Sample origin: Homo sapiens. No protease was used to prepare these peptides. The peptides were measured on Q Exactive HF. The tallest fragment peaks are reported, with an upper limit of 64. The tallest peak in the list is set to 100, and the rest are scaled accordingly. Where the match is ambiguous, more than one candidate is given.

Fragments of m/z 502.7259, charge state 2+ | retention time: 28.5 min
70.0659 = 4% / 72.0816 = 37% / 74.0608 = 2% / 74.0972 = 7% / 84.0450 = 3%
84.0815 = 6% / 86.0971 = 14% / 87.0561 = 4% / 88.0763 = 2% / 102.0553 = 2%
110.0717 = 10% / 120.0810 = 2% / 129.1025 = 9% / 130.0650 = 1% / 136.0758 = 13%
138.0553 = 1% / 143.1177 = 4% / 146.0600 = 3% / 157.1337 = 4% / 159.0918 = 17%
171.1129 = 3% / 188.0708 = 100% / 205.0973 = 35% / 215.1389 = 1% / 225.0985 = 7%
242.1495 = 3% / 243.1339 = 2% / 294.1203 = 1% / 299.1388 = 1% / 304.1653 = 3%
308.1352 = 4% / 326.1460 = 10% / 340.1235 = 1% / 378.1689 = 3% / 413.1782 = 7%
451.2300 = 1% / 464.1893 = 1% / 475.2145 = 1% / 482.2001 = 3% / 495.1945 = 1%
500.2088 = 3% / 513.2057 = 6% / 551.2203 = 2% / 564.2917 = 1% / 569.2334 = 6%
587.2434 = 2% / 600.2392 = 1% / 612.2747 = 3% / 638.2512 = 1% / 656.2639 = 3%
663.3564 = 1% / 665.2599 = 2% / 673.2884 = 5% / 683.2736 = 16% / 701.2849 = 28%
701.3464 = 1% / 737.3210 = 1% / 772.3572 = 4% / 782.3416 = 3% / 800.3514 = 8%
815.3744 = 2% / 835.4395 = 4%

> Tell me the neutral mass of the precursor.
That works out to 1003.437 Da: (m/z − 1.00728) × 2.

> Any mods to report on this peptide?
Modifications to report: none.

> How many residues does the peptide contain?
9 residues long.

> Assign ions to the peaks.
m/z 205.10: y1 +W
m/z 304.17: y2 +V
m/z 326.15: b3 +TSH
m/z 413.18: b4 +S
m/z 500.21: b5 +S
m/z 587.24: b6 +S
m/z 701.28: b7 +N
m/z 800.35: b8 +V
m/z 308.14: b3-H2O
m/z 482.20: b5-H2O
m/z 569.23: b6-H2O
m/z 683.27: b7-H2O
m/z 782.34: b8-H2O
m/z 74.06: a1
m/z 673.29: a7
m/z 772.36: a8
m/z 225.10: int. SH
m/z 72.08: V immonium
m/z 87.06: N immonium
m/z 110.07: H immonium
m/z 159.09: W immonium

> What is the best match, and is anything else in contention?
1. TSHSSSNVW (99%)

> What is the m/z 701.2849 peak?
You are looking at b7 at m/z 701.2849, which corresponds to the first 7 residues (TSHSSSN), charge 1+.